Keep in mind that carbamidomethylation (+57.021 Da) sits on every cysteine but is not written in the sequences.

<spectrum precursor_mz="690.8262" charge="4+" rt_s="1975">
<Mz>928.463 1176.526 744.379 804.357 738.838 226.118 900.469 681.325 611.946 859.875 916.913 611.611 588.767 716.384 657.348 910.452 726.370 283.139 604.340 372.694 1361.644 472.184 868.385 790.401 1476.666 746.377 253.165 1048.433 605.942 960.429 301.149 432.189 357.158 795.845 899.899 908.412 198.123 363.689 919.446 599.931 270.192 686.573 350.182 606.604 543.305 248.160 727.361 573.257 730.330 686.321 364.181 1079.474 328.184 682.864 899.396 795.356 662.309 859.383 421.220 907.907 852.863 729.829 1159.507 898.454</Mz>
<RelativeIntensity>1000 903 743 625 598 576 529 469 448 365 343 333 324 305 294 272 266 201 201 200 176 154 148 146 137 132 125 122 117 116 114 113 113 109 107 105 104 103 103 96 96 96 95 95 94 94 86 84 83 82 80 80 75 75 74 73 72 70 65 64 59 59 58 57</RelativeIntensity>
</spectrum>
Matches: {"IRLCNSPSPQMN(deam)GKPCEGEARETK": "99%"}
Monoisotopic mass: 2759.2789 Da
Precursor mass error: -1.2 ppm
Share of listed intensity explained: 88%
Bond coverage: 16 of 23
From protein: Thrombospondin-1 (THBS1, P07996)
Location: 459-482
Taxon: Homo sapiens
Order taken from the database: I1-R2, L3-C4, G13-K14, G18-E19, A20-E22, T23-K24
Identified fragments: internal PQ-CO (198.123); internal PQ (226.118); y2 (248.160); b2-NH3 (253.165); b2 (270.192); internal N(deam)GK (301.149); internal PQM (357.158); b6-H2O 2+ (363.689); b6-NH3 2+ (364.181); b6 2+ (372.694); b7 2+ (421.220); internal MN(deam)GK (432.189); internal PQMN(deam) (472.184); b4 (543.305); y10 2+ (588.767); y5 (604.340); y16 3+ (611.611); y16 3+ isotope (611.946); b5 (657.348); y12 2+ (681.325); precursor-H2O 4+ (686.321); precursor-NH3 4+ (686.573); a6 (716.384); b6-H2O (726.370); y13-H2O 2+ (729.829); y13-NH3 2+ (730.330); y13 2+ (738.838); b6 (744.379); y7 (790.401); y14-NH3 2+ (795.845); y14 2+ (804.357); y15-H2O 2+ (859.383); y15-NH3 2+ (859.875); y15 2+ (868.385); a8 (900.469); y16-H2O 2+ (907.907); y16-H2O 2+ isotope (908.412); b8-H2O (910.452); y16 2+ (916.913); y8 (919.446); b8 (928.463); y17 2+ (960.429); y9 (1079.474); y10-NH3 (1159.507); y10 (1176.526); y12 (1361.644); y13 (1476.666)

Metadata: Material from Homo sapiens was analysed. Protease for the digest: trypsin. Fragmented by HCD.